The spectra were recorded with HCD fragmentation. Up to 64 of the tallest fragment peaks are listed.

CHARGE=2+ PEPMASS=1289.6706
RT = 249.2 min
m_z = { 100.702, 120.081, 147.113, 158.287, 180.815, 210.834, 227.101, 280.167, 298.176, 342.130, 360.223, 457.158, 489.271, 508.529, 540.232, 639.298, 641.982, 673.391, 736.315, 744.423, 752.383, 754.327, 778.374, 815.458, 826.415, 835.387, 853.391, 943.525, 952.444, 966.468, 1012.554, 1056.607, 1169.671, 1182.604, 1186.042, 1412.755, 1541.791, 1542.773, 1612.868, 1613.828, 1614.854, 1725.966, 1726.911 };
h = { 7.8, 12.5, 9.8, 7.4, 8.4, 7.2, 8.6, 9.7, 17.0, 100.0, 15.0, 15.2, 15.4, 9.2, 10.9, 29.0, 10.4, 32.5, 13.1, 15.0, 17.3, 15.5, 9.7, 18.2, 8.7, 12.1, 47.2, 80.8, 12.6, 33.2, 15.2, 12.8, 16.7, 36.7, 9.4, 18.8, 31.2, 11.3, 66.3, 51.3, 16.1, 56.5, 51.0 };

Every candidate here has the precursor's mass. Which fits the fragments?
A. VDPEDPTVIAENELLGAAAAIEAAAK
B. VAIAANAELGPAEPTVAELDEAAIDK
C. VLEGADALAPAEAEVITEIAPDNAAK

Select A (VDPEDPTVIAENELLGAAAAIEAAAK). Matched ions (b and y): 17 for A, 1 for B and 1 for C.

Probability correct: 99%
Ion assignments: y1 = 147.113 | internal PE = 227.101 | internal PTV-H2O = 280.167 | internal PTV = 298.176 | internal DPE = 342.130 | y4 = 360.223 | internal DPED = 457.158 | y5 = 489.271 | internal PEDPT = 540.232 | internal PEDPTV = 639.298 | y7 = 673.391 | b7-H2O = 736.315 | y8 = 744.423 | b7 = 754.327 | y9 = 815.458 | b8-H2O = 835.387 | b8 = 853.391 | y11 = 943.525 | b9 = 966.468 | y12 = 1056.607 | y13 = 1169.671 | y24++ = 1182.604 | y15 = 1412.755 | y16 = 1541.791 | y17 = 1612.868 | y18 = 1725.966